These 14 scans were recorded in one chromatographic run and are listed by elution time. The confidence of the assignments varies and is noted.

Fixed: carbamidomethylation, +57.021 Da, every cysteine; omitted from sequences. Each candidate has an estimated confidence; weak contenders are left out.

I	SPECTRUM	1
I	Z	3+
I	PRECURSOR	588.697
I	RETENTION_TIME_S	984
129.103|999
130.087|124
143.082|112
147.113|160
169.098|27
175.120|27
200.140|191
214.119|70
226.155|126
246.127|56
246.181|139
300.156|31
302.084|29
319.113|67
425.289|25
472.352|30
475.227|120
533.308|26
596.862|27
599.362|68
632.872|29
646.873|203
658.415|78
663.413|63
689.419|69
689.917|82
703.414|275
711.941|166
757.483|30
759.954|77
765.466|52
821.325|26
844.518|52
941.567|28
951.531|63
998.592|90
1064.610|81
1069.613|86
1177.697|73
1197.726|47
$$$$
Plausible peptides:
1. AAAKPKKAGPSVGELIVK, very strong
Matched peaks:
  147.113 y1+
  246.181 y2+
  472.352 y4+
  658.415 y6+
  757.483 y7+
  844.518 y8+
  941.567 y9+
  998.592 y10+
  1197.726 y12+
  599.362 y12++
  663.413 y13++
  711.941 y14++
  143.082 b2+
  214.119 b3+
  646.873 b14++
  703.414 b15++
  759.954 b16++
  129.103 y1-H2O+
  130.087 y1-NH3+
  200.140 int AK
  226.155 int KP
  300.156 int GEL
  425.289 int AKPK

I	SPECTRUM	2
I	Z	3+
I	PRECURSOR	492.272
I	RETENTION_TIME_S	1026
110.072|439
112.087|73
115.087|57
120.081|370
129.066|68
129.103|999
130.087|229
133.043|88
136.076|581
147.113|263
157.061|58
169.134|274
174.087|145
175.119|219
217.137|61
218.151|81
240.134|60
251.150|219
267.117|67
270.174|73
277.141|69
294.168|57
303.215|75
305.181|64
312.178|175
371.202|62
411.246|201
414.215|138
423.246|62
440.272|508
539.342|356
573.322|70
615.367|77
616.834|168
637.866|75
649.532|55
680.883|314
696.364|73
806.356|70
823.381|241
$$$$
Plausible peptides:
1. NSFRFNGLVHRK, very strong
Matched peaks:
  147.113 y1+
  303.215 y2+
  440.272 y3+
  539.342 y4+
  270.174 y4++
  680.883 y11++
  823.381 b7+
  129.103 y1-H2O+
  130.087 y1-NH3+
  423.246 y3-NH3+
  806.356 b7-NH3+
  174.087 a2+
  294.168 int HR
  110.072 immonium H
  112.087 immonium R-NH3
  120.081 immonium F

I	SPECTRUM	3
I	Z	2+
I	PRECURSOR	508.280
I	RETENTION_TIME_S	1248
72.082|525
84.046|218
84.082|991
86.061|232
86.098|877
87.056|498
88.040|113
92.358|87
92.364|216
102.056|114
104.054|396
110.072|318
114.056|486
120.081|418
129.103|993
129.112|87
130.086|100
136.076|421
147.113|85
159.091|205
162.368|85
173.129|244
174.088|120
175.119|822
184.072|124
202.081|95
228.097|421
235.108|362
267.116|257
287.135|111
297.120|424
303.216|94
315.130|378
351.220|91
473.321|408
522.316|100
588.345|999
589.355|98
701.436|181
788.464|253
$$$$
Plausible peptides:
1. [Acetyl]-ANSIDAVKR, very strong
Matched peaks:
  175.119 y1+
  303.216 y2+
  473.321 y4+
  588.345 y5+
  701.436 y6+
  351.220 y6++
  788.464 y7+
  114.056 b1+
  228.097 b2+
  315.130 b3+
  297.120 b3-H2O+
  86.061 a1+
  287.135 a3+
  174.088 int NS-CO
  184.072 int NS-H2O
  202.081 int NS
  72.082 immonium V
  84.082 immonium K-NH3
  86.098 immonium L/I
  87.056 immonium N
  88.040 immonium D
  129.112 immonium R

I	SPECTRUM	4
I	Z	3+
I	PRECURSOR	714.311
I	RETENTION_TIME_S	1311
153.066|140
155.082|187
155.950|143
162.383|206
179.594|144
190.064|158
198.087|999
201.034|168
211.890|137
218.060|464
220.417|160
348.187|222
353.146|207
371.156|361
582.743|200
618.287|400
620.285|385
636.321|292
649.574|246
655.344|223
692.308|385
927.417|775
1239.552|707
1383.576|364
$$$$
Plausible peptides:
1. GCAPGSEVGSPFCAQCKGSGK, strong
Matched peaks:
  348.187 y4+
  636.321 y6+
  1239.552 y11+
  620.285 y11++
  692.308 y13++
  218.060 b2+
  190.064 a2+
  371.156 int PGSE

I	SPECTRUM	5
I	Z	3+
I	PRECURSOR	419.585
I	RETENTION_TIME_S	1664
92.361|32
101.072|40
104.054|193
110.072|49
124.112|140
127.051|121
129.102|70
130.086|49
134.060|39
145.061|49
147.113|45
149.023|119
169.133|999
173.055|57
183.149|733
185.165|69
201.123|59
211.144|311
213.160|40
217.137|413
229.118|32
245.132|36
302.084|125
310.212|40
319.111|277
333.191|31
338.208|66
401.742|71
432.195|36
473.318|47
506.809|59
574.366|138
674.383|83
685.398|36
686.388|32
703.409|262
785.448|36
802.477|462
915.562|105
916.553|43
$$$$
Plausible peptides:
1. LMPIVETVRAK, very strong
Matched peaks:
  147.113 y1+
  473.318 y4+
  574.366 y5+
  703.409 y6+
  802.477 y7+
  401.742 y7++
  915.562 y8+
  506.809 y9++
  338.208 y9+++
  245.132 b2+
  129.102 y1-H2O+
  130.086 y1-NH3+
  201.123 y2-NH3+
  685.398 y6-H2O+
  686.388 y6-NH3+
  785.448 y7-NH3+
  217.137 a2+
  310.212 int PIV
  104.054 immonium M

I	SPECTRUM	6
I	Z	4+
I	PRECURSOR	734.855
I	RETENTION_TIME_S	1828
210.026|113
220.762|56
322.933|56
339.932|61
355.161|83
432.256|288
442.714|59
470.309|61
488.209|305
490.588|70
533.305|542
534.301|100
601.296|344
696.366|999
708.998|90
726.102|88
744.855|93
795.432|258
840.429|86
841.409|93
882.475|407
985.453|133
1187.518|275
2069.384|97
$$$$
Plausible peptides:
1. SREDLPTADSDHFKTPEQSVYTGLSR, strong
Matched peaks:
  432.256 y4+
  533.305 y5+
  696.366 y6+
  795.432 y7+
  882.475 y8+
  488.209 b4+
  601.296 b5+
  985.453 b9+
  1187.518 b11+
  355.161 int PEQ

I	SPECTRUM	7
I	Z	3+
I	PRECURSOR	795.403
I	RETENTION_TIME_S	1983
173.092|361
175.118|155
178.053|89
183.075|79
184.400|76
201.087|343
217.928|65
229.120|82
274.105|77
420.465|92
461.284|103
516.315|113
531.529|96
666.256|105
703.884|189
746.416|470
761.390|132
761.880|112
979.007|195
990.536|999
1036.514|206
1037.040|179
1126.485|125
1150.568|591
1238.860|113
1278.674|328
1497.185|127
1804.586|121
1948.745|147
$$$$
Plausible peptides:
1. EAIDGTYIDKKCPFTGNVSIR, strong
Matched peaks:
  175.118 y1+
  746.416 y7+
  990.536 y9+
  1150.568 y10+
  1278.674 y11+
  703.884 y12++
  761.390 y13++
  201.087 b2+
  183.075 b2-H2O+
  173.092 a2+
  229.120 int ID
  274.105 int DGT

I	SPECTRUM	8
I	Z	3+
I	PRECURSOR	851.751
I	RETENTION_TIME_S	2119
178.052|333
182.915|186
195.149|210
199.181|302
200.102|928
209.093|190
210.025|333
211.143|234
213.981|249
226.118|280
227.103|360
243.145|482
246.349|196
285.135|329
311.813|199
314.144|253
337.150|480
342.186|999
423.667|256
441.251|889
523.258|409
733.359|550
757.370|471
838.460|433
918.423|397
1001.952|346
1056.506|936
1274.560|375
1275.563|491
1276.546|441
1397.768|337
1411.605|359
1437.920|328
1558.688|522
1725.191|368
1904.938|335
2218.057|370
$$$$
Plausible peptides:
1. AQNKPLMVIFHLEDCPHSASMK, strong
Matched peaks:
  523.258 y5+
  757.370 y7+
  1274.560 y11+
  1411.605 y12+
  1558.688 y13+
  1056.506 y18++
  200.102 b2+
  314.144 b3+
  342.186 int PLM
  441.251 int PLMV
  1275.563 y11+ M+1

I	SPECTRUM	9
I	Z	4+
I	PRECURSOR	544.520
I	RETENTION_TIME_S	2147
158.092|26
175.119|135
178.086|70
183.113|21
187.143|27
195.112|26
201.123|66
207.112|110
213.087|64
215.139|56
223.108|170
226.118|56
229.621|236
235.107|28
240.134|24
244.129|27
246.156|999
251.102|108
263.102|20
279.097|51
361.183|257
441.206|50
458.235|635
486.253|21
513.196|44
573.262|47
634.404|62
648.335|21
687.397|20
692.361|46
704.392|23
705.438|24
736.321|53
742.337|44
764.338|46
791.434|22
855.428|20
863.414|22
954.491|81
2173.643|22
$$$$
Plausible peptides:
1. YSFDKTLVKEVEYDPDAR, very strong
Matched peaks:
  175.119 y1+
  246.156 y2+
  361.183 y3+
  458.235 y4+
  229.621 y4++
  573.262 y5+
  736.321 y6+
  251.102 b2+
  513.196 b4+
  742.337 b6+
  855.428 b7+
  954.491 b8+
  158.092 y1-NH3+
  441.206 y4-NH3+
  223.108 a2+
  187.143 int TL-CO
  207.112 int SF-CO
  213.087 int DP
  215.139 int TL
  235.107 int SF
  244.129 int DK
  263.102 int FD
  279.097 int YD
  486.253 int KEVE

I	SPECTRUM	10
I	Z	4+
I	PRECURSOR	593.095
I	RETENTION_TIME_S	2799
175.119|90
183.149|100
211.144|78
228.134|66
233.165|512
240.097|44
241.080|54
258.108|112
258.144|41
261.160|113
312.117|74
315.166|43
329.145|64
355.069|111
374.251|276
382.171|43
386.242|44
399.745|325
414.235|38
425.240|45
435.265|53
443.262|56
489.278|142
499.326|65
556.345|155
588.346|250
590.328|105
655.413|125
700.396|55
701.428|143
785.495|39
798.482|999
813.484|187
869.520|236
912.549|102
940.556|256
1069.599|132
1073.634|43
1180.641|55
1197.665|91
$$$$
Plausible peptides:
1. FLSAVKIGSGLVQEAAPLVDKAR, very strong
Matched peaks:
  175.119 y1+
  374.251 y3+
  489.278 y4+
  588.346 y5+
  701.428 y6+
  798.482 y7+
  399.745 y7++
  869.520 y8+
  435.265 y8++
  940.556 y9+
  1069.599 y10+
  1197.665 y11+
  261.160 b2+
  1073.634 b11+
  1180.641 y11-NH3+
  590.328 y11-H2O++
  443.262 b9-H2O++
  233.165 a2+
  183.149 int PL-CO
  211.144 int PL
  228.134 int VQ
  240.097 int QE-H2O
  258.108 int QE
  258.144 int SAV
  315.166 int DKA
  329.145 int QEA
  386.242 int SAVK
  414.235 int VDKA
  425.240 int PLVD

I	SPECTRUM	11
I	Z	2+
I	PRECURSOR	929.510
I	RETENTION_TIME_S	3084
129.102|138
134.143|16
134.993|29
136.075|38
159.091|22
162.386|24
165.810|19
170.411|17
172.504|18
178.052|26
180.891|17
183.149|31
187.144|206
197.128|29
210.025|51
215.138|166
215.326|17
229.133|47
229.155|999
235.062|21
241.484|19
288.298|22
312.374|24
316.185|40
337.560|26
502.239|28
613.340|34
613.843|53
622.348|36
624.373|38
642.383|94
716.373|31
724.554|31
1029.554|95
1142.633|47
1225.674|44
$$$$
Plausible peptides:
1. TLADKLGGSSVITLEGSPL, strong
Matched peaks:
  229.155 y2+
  316.185 y3+
  716.373 y7+
  215.138 b2+
  642.383 b6+
  1029.554 b11+
  1142.633 b12+
  622.348 b13++
  197.128 b2-H2O+
  624.373 b6-H2O+
  1225.674 b13-H2O+
  613.340 b13-H2O++
  187.144 a2+

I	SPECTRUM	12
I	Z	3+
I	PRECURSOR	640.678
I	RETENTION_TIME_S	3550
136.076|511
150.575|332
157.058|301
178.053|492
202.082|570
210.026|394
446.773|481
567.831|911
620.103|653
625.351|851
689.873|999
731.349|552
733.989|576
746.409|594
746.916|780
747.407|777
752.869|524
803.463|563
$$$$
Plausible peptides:
1. NSNILEDLETLRLFSR, strong
Matched peaks:
  446.773 y7++
  567.831 y9++
  625.351 y10++
  689.873 y11++
  746.409 y12++
  202.082 b2+
  747.407 b13-H2O++
  746.916 y12++ M+1

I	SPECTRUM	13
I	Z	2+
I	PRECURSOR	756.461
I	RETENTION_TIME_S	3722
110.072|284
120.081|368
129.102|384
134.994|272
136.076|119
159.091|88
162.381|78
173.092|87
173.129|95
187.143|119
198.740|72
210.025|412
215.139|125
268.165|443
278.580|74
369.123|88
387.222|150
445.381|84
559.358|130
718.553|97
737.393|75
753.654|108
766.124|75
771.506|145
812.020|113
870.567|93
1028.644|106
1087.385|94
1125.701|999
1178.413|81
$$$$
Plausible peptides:
1. ATITPGTVLVLLTGR, strong
Matched peaks:
  559.358 y5+
  771.506 y7+
  870.567 y8+
  1028.644 y10+
  1125.701 y11+
  173.092 b2+
  387.222 b4+
  268.165 b3-H2O+

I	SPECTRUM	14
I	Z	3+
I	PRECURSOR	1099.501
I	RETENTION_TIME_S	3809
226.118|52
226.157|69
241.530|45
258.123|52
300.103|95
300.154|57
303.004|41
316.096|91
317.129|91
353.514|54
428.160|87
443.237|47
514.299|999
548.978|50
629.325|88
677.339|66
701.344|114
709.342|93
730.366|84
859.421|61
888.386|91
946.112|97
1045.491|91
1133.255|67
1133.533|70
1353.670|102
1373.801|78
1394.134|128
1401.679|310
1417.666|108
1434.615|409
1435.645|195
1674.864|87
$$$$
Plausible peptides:
1. QGMEPPTFTGWFQAWDPKM[Oxidation]WETDPLER, weak
2. QGMEPPTFTGW[Oxidation]FQAWDPKMWETDPLER, very weak
3. QGMEPPTFTGWFQAW[Oxidation]DPKMWETDPLER, very weak
4. QGM[Oxidation]EPPTFTGWFQAWDPKMWETDPLER, very weak
Same sequence; the site is what is uncertain.
Matched peaks, assuming the first:
  514.299 y4+
  629.325 y5+
  730.366 y6+
  859.421 y7+
  1045.491 y8+
  1417.666 y11+
  709.342 y11++
  317.129 b3+
  888.386 b8+
  677.339 y11-CH4SO++
  300.103 b3-NH3+
  428.160 b4-H2O+
  226.157 int PK
  258.123 int AW

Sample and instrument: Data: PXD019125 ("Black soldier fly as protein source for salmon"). The material is from Salmo salar. Skin mucus soluble protein (20 µg in PBS, pH 8 with ammonium bicarbonate) digested with trypsin overnight; nanoLC (Ultimate 3000) coupled to Q Exactive LC-MS/MS; MaxQuant label-free (MaxLFQ) quantification against salmon proteome. Protein cleavage by trypsin. Instrument: Q Exactive, HCD.